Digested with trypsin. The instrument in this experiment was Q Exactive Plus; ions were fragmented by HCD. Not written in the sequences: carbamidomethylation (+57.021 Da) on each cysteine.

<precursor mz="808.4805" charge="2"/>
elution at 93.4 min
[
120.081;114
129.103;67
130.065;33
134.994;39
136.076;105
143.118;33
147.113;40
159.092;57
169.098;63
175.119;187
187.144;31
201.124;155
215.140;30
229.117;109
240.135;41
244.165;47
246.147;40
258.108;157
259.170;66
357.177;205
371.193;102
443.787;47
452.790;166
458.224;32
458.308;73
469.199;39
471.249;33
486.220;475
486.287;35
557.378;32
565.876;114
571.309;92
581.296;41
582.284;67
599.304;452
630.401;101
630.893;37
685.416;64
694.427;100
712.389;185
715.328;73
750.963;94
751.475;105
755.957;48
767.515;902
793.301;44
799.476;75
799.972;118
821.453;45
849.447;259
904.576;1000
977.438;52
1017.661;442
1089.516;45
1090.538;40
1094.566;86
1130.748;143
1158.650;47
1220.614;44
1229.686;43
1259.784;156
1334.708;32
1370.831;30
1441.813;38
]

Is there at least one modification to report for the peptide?
No modification to report.

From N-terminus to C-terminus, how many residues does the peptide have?
Residues: 14.

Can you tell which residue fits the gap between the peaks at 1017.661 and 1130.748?
The two peaks differ by 113.087; this matches leucine or isoleucine (L/I), residue mass 113.084.

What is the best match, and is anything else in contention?
DLQELIHPLVAVLR
Confidence: 99%
Competing matches: none found

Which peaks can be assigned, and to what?
- y1, 175.119
- y4, 458.308
- y5, 557.378
- y7, 767.515
- y8, 904.576
- y8²⁺, 452.790
- y9, 1017.661
- y10, 1130.748
- y10²⁺, 565.876
- y11, 1259.784
- y11²⁺, 630.401
- y12²⁺, 694.427
- y13²⁺, 750.963
- b2, 229.117
- b3, 357.177
- b4, 486.220
- b5, 599.304
- b6, 712.389
- b7, 849.447
- b10, 1158.650
- b11, 1229.686
- y12-NH3, 1370.831
- y12-H2O²⁺, 685.416
- b4-NH3, 469.199
- b5-H2O, 581.296
- b5-NH3, 582.284
- b10-NH3²⁺, 571.309
- a2, 201.124
- a4, 458.224
- a7, 821.453
- parent-H2O²⁺, 799.476
- parent-NH3²⁺, 799.972
- int QE, 258.108
- int LQE, 371.193

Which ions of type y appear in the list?
y1, y4, y5, y7, y8, y9, y10, y11, y12 and y13.